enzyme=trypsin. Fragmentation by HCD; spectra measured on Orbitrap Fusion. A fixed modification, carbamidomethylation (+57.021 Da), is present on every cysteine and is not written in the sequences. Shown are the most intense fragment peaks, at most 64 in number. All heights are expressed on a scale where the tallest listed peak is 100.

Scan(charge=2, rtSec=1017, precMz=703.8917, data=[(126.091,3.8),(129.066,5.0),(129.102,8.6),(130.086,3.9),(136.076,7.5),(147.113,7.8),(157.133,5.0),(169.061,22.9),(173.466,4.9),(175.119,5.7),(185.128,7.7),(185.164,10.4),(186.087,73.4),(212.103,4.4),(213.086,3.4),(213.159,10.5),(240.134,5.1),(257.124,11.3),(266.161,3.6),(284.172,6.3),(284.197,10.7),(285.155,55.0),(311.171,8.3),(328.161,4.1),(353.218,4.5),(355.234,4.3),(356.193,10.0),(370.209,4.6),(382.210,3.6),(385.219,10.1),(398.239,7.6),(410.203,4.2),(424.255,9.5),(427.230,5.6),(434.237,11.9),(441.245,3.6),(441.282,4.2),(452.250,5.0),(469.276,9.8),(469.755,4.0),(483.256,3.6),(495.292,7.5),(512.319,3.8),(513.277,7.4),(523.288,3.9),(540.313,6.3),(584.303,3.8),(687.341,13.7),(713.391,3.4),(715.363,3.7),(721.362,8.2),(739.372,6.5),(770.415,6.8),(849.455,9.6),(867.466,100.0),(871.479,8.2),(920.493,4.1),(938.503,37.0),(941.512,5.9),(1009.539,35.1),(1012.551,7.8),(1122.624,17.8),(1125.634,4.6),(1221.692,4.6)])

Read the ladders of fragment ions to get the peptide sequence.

The neutral mass is 1405.769 Da for the 2+ precursor at m/z 703.8917.

y series, C-terminal residue first, counted from water plus a proton (19.018):
y1 147.113: +128.095 = K
y2 284.172: +137.059 = H
y3 385.219: +101.047 = T
y4 513.277: +128.058 = Q
y6 713.391: +200.114 = possibly L/I + S, or T + V
y7 770.415: +57.024 = G
y8 867.466: +97.051 = P
y9 938.503: +71.037 = A
y10 1009.539: +71.036 = A
y11 1122.624: +113.085 = L/I
y12 1221.692: +99.068 = V
Final y -> MH+: 185.08 = possibly A + N, or G + Q

The b ladder begins at 1.007 (a proton) and is read from the N-terminus:
b2 186.087: +185.080 = possibly A + N, or G + Q
b3 285.155: +99.068 = V
b4 398.239: +113.084 = L/I
b5 469.276: +71.037 = A
b6 540.313: +71.037 = A

Result: [185.080]VLAAPG[200.114]QTHK, incomplete where a mass is shown. Any L could be I.

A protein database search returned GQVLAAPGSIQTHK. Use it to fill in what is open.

185.080: GQ, 185.080 by calculation
200.114: SI, 200.116 by calculation
Whole peptide: calculated 1405.768 Da, measured 1405.769.

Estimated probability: 99%
Identified fragments: y1-H2O = 129.102; y1-NH3 = 130.086; y1 = 147.113; internal LA-CO = 157.133; b2-NH3 = 169.061; internal LA = 185.128; internal VL-CO = 185.164; b2 = 186.087; internal VL = 213.159; internal AAP = 240.134; y2-H2O = 266.161; y2 = 284.172; internal VLA = 284.197; b3 = 285.155; internal LAAP = 353.218; internal VLAA = 355.234; y3 = 385.219; b4 = 398.239; y8(2+) = 434.237; a5 = 441.282; b5-NH3 = 452.250; b5 = 469.276; y9(2+) = 469.755; internal PGSIQ = 483.256; a6 = 512.319; y4 = 513.277; b6-NH3 = 523.288; b6 = 540.313; internal PGSIQT = 584.303; y6 = 713.391; y7 = 770.415; y8-H2O = 849.455; y8 = 867.466; y9-H2O = 920.493; y9 = 938.503; y10 = 1009.539; y11 = 1122.624; y12 = 1221.692